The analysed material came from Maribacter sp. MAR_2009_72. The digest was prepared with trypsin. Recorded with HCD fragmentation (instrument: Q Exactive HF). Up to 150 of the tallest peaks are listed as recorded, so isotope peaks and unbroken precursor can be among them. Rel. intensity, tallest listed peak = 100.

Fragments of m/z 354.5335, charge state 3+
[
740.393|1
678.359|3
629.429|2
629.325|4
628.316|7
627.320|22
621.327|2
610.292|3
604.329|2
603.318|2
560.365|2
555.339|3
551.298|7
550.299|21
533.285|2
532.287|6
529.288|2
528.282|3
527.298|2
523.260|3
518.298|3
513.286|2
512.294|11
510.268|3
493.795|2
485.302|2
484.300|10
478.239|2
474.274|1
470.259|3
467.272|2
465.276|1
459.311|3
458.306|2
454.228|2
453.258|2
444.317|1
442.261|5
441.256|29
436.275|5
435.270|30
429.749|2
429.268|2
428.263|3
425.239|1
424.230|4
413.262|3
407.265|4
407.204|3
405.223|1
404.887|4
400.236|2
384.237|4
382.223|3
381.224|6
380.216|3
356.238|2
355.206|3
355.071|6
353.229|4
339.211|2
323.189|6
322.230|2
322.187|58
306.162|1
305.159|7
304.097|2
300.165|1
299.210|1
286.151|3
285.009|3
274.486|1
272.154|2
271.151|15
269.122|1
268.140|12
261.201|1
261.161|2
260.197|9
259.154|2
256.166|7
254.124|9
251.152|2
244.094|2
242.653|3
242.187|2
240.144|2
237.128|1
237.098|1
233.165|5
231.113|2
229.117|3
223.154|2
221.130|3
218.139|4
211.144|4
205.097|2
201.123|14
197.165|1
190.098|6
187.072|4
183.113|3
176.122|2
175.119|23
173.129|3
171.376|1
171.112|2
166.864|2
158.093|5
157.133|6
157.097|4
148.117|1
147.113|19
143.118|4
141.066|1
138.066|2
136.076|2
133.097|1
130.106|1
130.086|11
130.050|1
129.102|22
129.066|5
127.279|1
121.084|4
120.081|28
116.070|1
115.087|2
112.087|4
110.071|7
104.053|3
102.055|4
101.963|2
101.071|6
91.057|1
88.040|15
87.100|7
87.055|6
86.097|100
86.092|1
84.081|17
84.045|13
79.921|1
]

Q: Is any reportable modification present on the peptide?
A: No.

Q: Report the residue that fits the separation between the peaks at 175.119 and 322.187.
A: The distance between the peaks is 147.068, which fits the residue mass of phenylalanine (F), 147.068.

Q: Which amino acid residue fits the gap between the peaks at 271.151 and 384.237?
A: Taking the difference yields 113.086, in agreement with leucine or isoleucine (L/I), residue mass 113.084.

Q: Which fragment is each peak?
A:
175.119  y1
322.187  y2
435.270  y3
218.139  y3^2+
550.299  y4
678.359  y6
474.274  y8^2+
271.151  b2
384.237  b3
441.256  b4
221.130  b4^2+
512.294  b5
627.320  b6
158.093  y1-NH3
305.159  y2-NH3
532.287  y4-H2O
603.318  y5-H2O
254.124  b2-NH3
424.230  b4-NH3
610.292  b6-NH3
87.055  a1
356.238  a3
413.262  a4
484.300  a5
101.071  internal GA-CO
129.066  internal GA
143.118  internal LG-CO
171.112  internal LG
187.072  internal AD
201.123  internal DL-CO
229.117  internal DL
233.165  internal LF-CO
244.094  internal GAD
261.161  internal LF
86.097  Imm-L/I
88.040  Imm-D
112.087  Imm-R-NH3
120.081  Imm-F
87.100  Imm-L/I M+1
121.084  Imm-F M+1
176.122  y1 M+1
272.154  b2 M+1
306.162  y2-NH3 M+1
323.189  y2 M+1
436.275  y3 M+1
442.261  b4 M+1
485.302  a5 M+1
533.285  y4-H2O M+1
551.298  y4 M+1

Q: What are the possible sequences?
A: NRLGADLFR
Posterior probability: 99%

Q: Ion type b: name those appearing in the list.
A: b2, b3, b4, b5 and b6.

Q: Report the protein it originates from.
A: Large ribosomal subunit protein uL13 (rplM, A0ABU7IP69, Maribacter cobaltidurans), residues 117 to 125.